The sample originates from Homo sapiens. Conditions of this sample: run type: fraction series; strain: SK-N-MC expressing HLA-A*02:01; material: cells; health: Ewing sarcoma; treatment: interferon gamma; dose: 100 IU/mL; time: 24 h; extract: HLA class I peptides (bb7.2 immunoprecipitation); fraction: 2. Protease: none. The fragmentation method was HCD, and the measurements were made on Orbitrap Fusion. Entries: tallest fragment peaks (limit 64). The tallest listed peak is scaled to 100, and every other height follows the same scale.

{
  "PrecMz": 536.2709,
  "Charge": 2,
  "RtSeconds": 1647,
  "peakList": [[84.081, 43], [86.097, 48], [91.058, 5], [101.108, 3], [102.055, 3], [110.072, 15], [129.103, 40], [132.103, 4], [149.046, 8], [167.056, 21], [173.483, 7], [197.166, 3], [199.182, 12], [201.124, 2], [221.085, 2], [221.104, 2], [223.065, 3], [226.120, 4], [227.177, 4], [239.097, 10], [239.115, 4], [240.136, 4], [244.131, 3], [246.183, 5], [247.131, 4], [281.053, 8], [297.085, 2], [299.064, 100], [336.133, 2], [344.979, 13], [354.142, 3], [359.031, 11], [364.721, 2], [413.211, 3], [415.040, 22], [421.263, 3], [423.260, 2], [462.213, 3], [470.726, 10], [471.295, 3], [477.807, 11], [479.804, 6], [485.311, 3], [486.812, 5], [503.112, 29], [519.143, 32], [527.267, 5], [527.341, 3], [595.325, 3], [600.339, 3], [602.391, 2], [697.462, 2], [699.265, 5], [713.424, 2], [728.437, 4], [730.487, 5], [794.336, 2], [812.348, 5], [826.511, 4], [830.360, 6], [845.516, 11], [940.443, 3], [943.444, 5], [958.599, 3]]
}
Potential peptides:
1) KLSEHTEDL, probability 99%
Modifications: none | Formula: C45H74N12O18 | Intensity explained: 27% | Bonds covered: 5 of 8 | Neutral mass: 1070.527 Da | Residues whose order the peaks leave open: S3-H5, T6-E7
Explained peaks:
imm(K-17) 84.081
imm(L/I) 86.097
a1 101.108
imm(E) 102.055
imm(H) 110.072
y1 132.103
y2 247.131
b7^2 413.211
b8-17^2 462.213
b8^2 470.726
prec-18^2 527.267
b5 595.325
y7-18 812.348
y7 830.360
b8 940.443
y8 943.444
Likely also present: ILDKKVEKV (2+, m/z 536.34): b2 227.177, y2 246.183, y5 602.391, b6 697.462, y6 730.487, b7 826.511, y7 845.516, y8 958.599